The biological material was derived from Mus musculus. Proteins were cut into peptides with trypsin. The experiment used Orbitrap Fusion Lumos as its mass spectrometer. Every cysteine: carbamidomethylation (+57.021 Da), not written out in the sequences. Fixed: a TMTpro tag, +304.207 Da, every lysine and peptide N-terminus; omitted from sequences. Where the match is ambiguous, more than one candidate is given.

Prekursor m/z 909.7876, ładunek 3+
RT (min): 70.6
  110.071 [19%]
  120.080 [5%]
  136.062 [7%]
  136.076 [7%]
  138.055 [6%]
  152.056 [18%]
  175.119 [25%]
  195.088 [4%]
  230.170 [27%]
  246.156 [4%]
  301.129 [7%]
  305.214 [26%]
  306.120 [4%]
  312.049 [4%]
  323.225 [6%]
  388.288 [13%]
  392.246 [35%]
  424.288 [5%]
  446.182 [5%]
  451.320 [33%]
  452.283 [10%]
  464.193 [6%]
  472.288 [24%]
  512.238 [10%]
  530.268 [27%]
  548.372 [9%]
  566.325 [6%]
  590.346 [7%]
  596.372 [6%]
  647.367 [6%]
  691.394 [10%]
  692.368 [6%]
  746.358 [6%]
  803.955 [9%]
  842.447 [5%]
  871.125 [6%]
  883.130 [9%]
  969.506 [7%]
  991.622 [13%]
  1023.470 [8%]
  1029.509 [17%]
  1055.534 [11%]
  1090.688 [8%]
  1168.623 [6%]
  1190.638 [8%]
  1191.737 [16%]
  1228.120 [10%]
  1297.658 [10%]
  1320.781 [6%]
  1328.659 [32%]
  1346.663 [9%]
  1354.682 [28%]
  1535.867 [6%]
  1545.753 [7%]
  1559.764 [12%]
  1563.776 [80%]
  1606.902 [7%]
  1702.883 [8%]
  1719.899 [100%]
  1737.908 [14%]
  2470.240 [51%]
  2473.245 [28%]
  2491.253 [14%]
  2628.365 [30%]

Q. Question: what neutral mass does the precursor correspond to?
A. A neutral mass of 2726.341 Da follows from (m/z − 1.00728) × 3.

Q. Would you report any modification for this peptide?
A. Yes, the peptide bears phosphorylation on S4.

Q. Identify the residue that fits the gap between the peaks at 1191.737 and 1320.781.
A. A gap of 129.044 fits glutamate (E), residue mass 129.043.

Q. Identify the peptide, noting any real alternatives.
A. FNGS(ph)SEDASQETVSKPSLR, probability 0.95

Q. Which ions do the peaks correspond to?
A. [(175.119, "y1"), (472.288, "y4"), (991.622, "y6"), (1090.688, "y7"), (1191.737, "y8"), (596.372, "y8++"), (1320.781, "y9"), (1535.867, "y11"), (1606.902, "y12"), (803.955, "y12++"), (969.506, "y15++"), (452.283, "b1"), (566.325, "b2"), (692.368, "b4-H3PO4"), (1023.470, "b7-H3PO4"), (424.288, "a1"), (120.080, "Imm-F"), (305.214, "intact tag")]

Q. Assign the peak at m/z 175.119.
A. m/z 175.119 represents y1, namely the last residue (R), charge 1+.